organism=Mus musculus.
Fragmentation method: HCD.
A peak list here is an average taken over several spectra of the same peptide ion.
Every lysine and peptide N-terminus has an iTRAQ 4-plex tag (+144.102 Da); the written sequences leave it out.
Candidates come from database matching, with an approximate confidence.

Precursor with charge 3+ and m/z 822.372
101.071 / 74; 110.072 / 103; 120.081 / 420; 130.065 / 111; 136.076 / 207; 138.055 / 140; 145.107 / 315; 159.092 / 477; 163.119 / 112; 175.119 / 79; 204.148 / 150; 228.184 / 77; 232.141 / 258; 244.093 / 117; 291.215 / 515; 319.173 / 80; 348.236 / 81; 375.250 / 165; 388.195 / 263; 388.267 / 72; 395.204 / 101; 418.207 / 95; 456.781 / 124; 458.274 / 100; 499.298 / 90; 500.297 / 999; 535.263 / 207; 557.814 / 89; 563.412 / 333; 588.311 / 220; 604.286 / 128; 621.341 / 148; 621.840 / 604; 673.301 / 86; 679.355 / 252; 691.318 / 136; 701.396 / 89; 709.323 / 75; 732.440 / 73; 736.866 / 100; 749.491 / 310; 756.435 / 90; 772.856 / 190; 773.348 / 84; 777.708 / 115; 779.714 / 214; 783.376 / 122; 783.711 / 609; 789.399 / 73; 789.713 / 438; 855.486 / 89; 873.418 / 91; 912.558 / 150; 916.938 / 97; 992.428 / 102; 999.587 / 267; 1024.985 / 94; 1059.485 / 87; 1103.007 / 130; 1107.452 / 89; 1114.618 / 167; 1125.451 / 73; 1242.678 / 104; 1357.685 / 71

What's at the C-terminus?
Lysine (K).

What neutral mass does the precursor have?
Multiplying (m/z − 1.00728) by 3 gives a neutral mass of 2464.094 Da.

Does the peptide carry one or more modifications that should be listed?
Yes, phosphorylation on S3.

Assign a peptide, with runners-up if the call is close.
SSS(ph)FSSWDDGADSYWKK 85%; SSSFS(ph)SWDDGADSYWKK 10%
Too few site-determining ions to place the modification firmly.

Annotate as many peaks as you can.
291.22 y1 | 563.41 y2 | 749.49 y3 | 375.25 y3^2 | 912.56 y4 | 456.78 y4^2 | 999.59 y5 | 500.30 y5^2 | 1114.62 y6 | 557.81 y6^2 | 1242.68 y8 | 621.84 y8^2 | 679.36 y9^2 | 736.87 y10^2 | 873.42 y12^2 | 916.94 y13^2 | 232.14 b1 | 319.17 b2 | 1024.99 y15-H3PO4^2 | 388.20 b3-H3PO4 | 535.26 b4-H3PO4 | 709.32 b6-H3PO4 | 1125.45 b9-H3PO4 | 204.15 a1 | 789.71 precursor-H3PO4^3 | 244.09 int. DGA | 120.08 F immonium | 136.08 Y immonium | 159.09 W immonium | 145.11 cleaved tag